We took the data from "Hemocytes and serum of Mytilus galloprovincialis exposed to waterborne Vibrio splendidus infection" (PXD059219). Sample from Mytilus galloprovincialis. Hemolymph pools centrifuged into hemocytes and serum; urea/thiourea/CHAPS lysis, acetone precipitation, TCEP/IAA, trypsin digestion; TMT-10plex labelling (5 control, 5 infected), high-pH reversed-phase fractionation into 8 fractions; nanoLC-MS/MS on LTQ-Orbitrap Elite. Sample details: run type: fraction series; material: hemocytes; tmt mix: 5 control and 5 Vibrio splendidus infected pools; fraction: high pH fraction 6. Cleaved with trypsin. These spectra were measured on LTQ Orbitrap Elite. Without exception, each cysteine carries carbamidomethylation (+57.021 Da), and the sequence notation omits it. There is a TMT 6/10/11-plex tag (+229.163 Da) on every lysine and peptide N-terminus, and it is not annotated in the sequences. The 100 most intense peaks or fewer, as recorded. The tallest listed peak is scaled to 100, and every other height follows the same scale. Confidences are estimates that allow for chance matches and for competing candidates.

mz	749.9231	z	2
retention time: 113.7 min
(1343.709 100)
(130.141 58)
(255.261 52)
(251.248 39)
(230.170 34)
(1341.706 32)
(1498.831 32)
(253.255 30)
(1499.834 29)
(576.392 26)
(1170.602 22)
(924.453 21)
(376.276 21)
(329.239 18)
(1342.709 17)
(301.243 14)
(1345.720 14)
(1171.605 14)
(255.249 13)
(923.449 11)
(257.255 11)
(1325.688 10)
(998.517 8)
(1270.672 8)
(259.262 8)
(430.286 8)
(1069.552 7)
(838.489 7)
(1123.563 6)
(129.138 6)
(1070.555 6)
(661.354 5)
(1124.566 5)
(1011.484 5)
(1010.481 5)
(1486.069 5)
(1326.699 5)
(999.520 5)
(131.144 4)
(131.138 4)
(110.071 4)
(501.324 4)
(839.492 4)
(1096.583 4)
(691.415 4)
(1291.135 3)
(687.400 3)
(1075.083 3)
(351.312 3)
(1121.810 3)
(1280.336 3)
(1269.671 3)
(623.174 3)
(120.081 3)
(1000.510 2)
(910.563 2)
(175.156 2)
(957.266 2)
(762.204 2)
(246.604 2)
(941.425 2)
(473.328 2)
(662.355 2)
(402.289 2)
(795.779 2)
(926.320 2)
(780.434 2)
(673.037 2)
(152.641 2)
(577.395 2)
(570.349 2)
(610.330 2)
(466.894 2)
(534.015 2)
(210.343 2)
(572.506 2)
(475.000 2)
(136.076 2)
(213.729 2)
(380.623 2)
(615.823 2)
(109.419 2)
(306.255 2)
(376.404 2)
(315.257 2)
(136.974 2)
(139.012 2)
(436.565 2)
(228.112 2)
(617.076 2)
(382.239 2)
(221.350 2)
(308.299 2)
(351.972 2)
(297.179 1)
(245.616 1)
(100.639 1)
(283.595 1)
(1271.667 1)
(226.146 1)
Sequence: VTACFDSIK, confident
PTMs: only the fixed ones | Calculated mass: 1497.8267 Da | Share of listed intensity explained: 45% | Bonds covered: 8 of 8 | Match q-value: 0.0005 | Source protein: Muscleblind (MGAL_10B064273, A0A8B6EUV7) | Residues: 67-75 | Neutral mass: 1497.832 Da
What each peak is: y1 +K 376.276, y3 +SI 576.392, y4 +D 691.415, y5 +F 838.489, y6 +C 998.517, y7 +A 1069.552, y8 +T 1170.602, b1 +V 329.239, b2 +T 430.286, b3 +A 501.324, b4 +C 661.354, b6 +FD 923.449, b7 +S 1010.481, b8 +I 1123.563, a1 301.243, a2 402.289, a3 473.328, precursor 1498.831, immonium F 120.081, cleaved tag 230.170, tag reporter 129.138, tag reporter 130.141, tag reporter 131.138, tag reporter 131.144, y3 isotope 577.395, b4 isotope 662.355, y5 isotope 839.492, y6 isotope 999.520, b7 isotope 1011.484, y7 isotope 1070.555, b8 isotope 1124.566, y8 isotope 1171.605, precursor isotope 1499.834